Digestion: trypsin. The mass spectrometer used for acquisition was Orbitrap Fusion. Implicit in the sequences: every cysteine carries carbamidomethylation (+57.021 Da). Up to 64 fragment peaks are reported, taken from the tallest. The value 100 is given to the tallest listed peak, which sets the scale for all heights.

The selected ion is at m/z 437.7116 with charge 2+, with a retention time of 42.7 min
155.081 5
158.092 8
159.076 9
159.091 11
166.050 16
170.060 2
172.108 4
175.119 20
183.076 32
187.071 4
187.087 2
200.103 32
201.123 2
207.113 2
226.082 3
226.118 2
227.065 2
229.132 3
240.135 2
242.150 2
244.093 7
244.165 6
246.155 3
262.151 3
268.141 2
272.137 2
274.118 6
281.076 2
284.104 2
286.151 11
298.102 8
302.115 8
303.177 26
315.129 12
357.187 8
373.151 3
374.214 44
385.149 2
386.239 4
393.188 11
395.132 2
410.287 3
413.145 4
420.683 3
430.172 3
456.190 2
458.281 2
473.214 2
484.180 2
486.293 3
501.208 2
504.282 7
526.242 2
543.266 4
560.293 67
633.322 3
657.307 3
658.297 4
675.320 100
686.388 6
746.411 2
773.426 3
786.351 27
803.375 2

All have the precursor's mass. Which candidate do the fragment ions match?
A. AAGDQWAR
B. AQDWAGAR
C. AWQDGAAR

Choice B, AQDWAGAR. For the b and y ions, the match counts are 7 for A, 10 for B and 5 for C.

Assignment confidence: almost certain
Fragment matches: {"175.119": "y1", "246.155": "y2", "303.177": "y3", "374.214": "y4", "560.293": "y5", "675.320": "y6", "803.375": "y7", "200.103": "b2", "315.129": "b3", "501.208": "b4", "158.092": "y1-NH3", "229.132": "y2-NH3", "286.151": "y3-NH3", "357.187": "y4-NH3", "543.266": "y5-NH3", "272.137": "y5-NH3++", "657.307": "y6-H2O", "658.297": "y6-NH3", "786.351": "y7-NH3", "393.188": "y7-H2O++", "183.076": "b2-NH3", "298.102": "b3-NH3", "484.180": "b4-NH3", "172.108": "a2", "473.214": "a4", "244.093": "QD internal", "274.118": "DW-CO internal", "302.115": "DW internal", "373.151": "DWA internal", "430.172": "QDW internal", "159.091": "immonium W"}